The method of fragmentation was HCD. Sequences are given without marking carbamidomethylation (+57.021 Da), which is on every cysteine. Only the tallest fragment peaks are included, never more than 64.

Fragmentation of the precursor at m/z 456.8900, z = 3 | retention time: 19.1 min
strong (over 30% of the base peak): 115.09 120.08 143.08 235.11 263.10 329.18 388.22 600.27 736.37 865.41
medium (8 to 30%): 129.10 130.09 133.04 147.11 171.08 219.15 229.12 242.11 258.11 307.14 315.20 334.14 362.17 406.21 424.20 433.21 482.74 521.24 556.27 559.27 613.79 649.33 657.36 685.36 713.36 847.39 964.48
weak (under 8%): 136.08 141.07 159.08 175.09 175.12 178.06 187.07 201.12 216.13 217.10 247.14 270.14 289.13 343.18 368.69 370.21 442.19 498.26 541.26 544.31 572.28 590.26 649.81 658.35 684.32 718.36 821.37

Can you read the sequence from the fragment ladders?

With m/z 456.8900 and charge 3+, the precursor has a neutral mass of 1367.648 Da.

Reading from the C-terminal end, the y series starts at water plus a proton (19.018):
y1 147.11: +128.09 = K
y2 307.14: +160.03 = C(+57.02)
y3 406.21: +99.07 = V
y4 521.24: +115.03 = D
y5 649.33: +128.09 = K
y6 736.37: +87.04 = S
y7 865.41: +129.04 = E
y8 964.48: +99.07 = V
From the final y ion to the full peptide (MH+): 404.18 = a gap of unknown composition

The b-ion series, read from the N-terminus, with a start of 1.007 (one proton):
b2 143.08: +142.07 = maybe A + A
b3 258.11: +115.03 = D

Given the precursor mass, the b ion at 258.11 and the y ion at 964.48 break bonds that are 147.07 apart: F

From these steps alone: <gap 142.07>DFVESKDVCK.

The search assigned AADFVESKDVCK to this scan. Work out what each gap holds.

142.07: AA, 142.074 by calculation
Whole peptide: calculated 1367.639 Da, measured 1367.648.

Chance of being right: 0.90
Peak identities:
* 115.09 = a2
* 120.08 = imm F
* 129.10 = y1-H2O
* 130.09 = y1-NH3
* 133.04 = imm C(cam)
* 143.08 = b2
* 147.11 = y1
* 159.08 = int. AD-CO
* 187.07 = int. AD
* 201.12 = int. VE-CO
* 216.13 = int. SK
* 219.15 = int. FV-CO
* 229.12 = int. VE
* 235.11 = int. DF-CO
* 247.14 = int. FV
* 258.11 = b3
* 263.10 = int. DF
* 289.13 = y2-H2O
* 307.14 = y2
* 334.14 = int. ADF
* 362.17 = int. DFV
* 368.69 = y6(2+)
* 406.21 = y3
* 424.20 = y7-H2O(2+)
* 433.21 = y7(2+)
* 482.74 = y8(2+)
* 521.24 = y4
* 556.27 = y9(2+)
* 613.79 = y10(2+)
* 649.33 = y5
* 718.36 = y6-H2O
* 736.37 = y6
* 847.39 = y7-H2O
* 865.41 = y7
* 964.48 = y8